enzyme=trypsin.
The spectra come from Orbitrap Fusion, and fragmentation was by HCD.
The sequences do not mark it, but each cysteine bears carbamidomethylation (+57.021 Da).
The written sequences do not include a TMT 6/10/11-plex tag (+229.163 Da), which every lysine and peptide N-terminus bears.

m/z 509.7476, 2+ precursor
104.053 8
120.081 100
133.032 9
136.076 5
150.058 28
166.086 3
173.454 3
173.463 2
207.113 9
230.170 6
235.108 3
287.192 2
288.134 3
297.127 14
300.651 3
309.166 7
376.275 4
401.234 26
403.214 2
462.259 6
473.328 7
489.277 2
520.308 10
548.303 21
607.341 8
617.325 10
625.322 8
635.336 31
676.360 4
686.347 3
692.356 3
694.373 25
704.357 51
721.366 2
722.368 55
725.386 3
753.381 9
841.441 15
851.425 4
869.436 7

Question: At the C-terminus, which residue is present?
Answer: The residue is methionine (M).

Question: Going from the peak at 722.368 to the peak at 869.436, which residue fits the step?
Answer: Observed difference: 147.068. Matching residue: phenylalanine (F). Residue mass: 147.068.

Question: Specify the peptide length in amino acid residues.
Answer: 7 residues.

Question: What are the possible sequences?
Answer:
1) GNFSSFM (prob. 0.99)

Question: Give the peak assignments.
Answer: 120.081 is immonium F; 722.368 is b5; 704.357 is b5-H2O; 635.336 is b4; 150.058 is y1; 401.234 is b2; 694.373 is a5; 548.303 is b3; 841.441 is a6; 297.127 is y2; 520.308 is a3; 617.325 is b4-H2O; 207.113 is int. FS-CO; 607.341 is a4; 104.053 is immonium M; 869.436 is b6; 230.170 is whole tag; 851.425 is b6-H2O; 235.108 is int. FS; 287.192 is b1

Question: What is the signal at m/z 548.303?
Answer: m/z 548.303, ion b3, the first 3 residues (GNF), charge 1+.

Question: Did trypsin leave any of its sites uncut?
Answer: Zero missed sites.